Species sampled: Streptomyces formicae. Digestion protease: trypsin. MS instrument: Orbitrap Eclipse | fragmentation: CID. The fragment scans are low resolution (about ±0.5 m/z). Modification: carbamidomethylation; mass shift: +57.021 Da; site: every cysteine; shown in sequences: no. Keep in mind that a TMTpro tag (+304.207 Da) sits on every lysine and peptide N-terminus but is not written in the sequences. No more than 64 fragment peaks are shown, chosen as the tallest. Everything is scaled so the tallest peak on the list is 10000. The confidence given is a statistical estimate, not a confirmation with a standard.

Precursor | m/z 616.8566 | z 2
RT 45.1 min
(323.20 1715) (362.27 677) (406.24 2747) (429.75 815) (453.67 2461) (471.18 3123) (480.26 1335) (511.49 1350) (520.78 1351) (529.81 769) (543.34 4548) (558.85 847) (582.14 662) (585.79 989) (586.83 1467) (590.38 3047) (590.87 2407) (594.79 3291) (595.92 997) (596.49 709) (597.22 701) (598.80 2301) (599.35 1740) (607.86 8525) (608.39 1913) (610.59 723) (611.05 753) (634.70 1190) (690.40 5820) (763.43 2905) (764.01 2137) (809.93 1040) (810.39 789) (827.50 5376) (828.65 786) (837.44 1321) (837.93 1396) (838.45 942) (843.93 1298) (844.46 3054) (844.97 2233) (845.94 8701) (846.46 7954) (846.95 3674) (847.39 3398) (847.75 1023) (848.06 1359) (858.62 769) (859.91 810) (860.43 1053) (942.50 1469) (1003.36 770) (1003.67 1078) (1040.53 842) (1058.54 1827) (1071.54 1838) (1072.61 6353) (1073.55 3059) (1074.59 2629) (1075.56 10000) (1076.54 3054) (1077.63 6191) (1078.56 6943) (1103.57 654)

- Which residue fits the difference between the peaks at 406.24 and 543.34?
  A difference of 137.10 is observed; it matches histidine (H), residue mass 137.06.

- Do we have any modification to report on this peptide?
  No modification to report.

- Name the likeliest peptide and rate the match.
  THPFATVR
Reliability: 98%

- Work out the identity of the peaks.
  690.40 y6 | 827.50 y7 | 406.24 b1 | 543.34 b2 | 858.62 b5 | 1058.54 b7 | 529.81 b7 2+ | 810.39 y7-NH3 | 1040.53 b7-H2O | 607.86 precursor-H2O 2+ | 828.65 y7 iso1

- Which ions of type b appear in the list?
  b1, b2, b5 and b7.

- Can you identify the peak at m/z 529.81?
  At m/z 529.81: b7 2+, corresponding to the first 7 residues (THPFATV), charge 2+.

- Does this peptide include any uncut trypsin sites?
  No missed sites.

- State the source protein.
  Zn-dependent protease with chaperone function (KY5_2704, A0A291Q7X8), residues 262 to 269.